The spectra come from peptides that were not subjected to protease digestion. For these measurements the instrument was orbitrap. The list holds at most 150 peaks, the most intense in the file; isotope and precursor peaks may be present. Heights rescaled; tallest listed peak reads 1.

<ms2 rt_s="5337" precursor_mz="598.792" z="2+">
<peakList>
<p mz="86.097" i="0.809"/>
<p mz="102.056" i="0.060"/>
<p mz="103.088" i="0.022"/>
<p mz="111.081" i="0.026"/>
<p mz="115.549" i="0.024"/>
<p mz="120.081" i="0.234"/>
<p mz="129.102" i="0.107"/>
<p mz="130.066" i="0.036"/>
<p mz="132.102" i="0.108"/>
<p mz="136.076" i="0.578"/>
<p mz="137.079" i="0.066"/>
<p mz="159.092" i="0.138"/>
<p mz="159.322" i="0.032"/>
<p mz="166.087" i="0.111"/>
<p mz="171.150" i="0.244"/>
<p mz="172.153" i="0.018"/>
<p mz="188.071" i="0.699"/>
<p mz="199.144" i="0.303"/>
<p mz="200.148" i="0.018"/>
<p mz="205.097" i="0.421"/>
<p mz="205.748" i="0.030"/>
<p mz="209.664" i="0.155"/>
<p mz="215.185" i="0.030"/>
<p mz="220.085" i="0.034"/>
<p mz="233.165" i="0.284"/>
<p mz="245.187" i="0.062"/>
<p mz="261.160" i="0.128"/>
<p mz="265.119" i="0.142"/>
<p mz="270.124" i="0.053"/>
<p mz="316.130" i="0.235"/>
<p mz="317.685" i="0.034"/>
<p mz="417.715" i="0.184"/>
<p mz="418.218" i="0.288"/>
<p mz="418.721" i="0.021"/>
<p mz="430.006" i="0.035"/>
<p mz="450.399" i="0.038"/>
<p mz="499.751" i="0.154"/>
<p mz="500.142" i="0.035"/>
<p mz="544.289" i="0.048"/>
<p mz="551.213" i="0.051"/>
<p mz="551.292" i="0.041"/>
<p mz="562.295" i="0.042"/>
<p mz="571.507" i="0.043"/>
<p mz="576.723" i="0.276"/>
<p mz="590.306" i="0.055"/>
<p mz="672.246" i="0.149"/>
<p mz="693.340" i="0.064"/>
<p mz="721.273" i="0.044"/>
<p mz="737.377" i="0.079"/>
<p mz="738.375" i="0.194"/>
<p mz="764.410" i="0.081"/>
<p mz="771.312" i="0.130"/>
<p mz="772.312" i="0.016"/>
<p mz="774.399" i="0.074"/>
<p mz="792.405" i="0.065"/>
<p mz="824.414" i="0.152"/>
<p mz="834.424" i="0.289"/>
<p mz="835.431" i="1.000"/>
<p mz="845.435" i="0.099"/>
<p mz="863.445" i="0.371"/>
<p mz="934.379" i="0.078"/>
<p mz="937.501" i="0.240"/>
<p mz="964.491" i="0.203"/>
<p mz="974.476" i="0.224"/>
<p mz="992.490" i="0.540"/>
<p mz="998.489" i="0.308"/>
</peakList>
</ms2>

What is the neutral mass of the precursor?
From (m/z − 1.00728) × 2 we get 1195.569 Da.

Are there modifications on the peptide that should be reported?
None to report.

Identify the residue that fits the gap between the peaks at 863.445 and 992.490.
Difference 129.045, in line with glutamate (E) (residue mass 129.043).

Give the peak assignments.
y1 at 205.097, b4 at 562.295, b5 at 693.340, b6 at 792.405, b7 at 863.445, b8 at 992.490, y2-18 at 316.130, b4-18 at 544.289, b6-18 at 774.399, b7-18 at 845.435, b8-18 at 974.476, a1 at 102.056, a2 at 265.119, a6 at 764.410, a8 at 964.491, immonium L/I at 86.097, immonium Y at 136.076, immonium W at 159.092, immonium Y isotope at 137.079

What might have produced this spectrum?
EYIRMVAEW, 99%